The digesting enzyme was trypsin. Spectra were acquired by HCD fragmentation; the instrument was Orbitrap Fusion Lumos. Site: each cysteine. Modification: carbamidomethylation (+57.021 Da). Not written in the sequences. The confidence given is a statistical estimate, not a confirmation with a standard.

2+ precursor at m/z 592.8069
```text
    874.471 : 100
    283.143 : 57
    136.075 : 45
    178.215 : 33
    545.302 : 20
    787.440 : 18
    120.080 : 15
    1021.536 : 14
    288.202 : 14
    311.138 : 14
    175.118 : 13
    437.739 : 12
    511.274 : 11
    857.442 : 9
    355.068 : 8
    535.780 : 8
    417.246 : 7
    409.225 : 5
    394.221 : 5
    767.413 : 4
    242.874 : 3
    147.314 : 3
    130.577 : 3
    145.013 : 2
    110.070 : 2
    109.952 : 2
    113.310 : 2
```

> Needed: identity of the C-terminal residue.
R, that is, arginine.

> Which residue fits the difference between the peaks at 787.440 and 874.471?
Delta = 87.031; match: serine (S) (residue mass 87.032).

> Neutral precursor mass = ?
1183.599 Da, obtained as 2 × (m/z − 1.00728).

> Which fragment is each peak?
175.118 is y1; 288.202 is y2; 417.246 is y3; 545.302 is y4; 787.440 is y5; 394.221 is y5²⁺; 874.471 is y6; 437.739 is y6²⁺; 1021.536 is y7; 511.274 is y7²⁺; 311.138 is b2; 857.442 is y6-NH3; 283.143 is a2; 120.080 is imm. F; 136.075 is imm. Y

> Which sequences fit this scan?
1. YFSK[GG]QELR (prob. 99%)

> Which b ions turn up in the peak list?
b2.

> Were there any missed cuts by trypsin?
Count: 0.

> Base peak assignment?
m/z 874.471 is labelled y6, which refers to the last 6 residues (SKQELR), charge 1+.

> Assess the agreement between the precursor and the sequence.
The calculated m/z is 592.8066, so the error is +0.6 ppm.